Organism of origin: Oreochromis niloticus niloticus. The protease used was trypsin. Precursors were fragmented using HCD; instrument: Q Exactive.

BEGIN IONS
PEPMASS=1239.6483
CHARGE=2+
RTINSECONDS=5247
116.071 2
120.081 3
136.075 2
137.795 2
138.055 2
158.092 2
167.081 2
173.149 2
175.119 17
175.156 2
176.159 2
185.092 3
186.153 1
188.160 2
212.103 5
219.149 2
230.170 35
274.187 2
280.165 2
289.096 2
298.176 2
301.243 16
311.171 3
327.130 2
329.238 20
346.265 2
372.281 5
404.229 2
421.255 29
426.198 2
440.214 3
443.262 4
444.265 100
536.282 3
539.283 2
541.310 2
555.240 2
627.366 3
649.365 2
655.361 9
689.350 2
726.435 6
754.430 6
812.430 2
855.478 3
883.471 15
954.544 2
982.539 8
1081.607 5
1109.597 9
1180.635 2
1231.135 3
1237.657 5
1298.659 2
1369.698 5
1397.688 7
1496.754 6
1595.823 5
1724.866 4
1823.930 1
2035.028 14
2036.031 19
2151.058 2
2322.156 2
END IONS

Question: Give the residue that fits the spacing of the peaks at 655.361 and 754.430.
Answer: Peak-to-peak difference 99.069; matches valine (V), residue mass 99.068.

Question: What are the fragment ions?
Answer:
120.081	immonium F
136.075	immonium Y
158.092	y1-NH3
167.081	int PS-H2O
175.119	y1
185.092	int PS
212.103	int PN
230.170	intact tag
274.187	y2
280.165	int PSI-H2O
289.096	int C(+57.02)GA
298.176	int PSI
301.243	a1
311.171	int PNV
327.130	int DPN
329.238	b1
404.229	y3-NH3
421.255	y3
426.198	int DPNV
440.214	int PNVE
444.265	b2
536.282	y4
539.283	int PNVEV
627.366	a4
649.365	y5
655.361	b4
689.350	int PSIYLD
726.435	a5
754.430	b5
812.430	y6
855.478	a6
883.471	b6
954.544	a7
982.539	b7
1081.607	b8
1109.597	y9
1180.635	y10
1231.135	precursor-NH3²⁺
1237.657	y11
1298.659	b10
1369.698	b11
1397.688	y12
1496.754	y13
1595.823	y14
1724.866	y15
1823.930	y16
2035.028	y18
2036.031	y18 iso1

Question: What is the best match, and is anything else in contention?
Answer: (+229.16)-VDPNVEVVC(+57.02)GAPSIYLDFVR
Posterior probability: 99%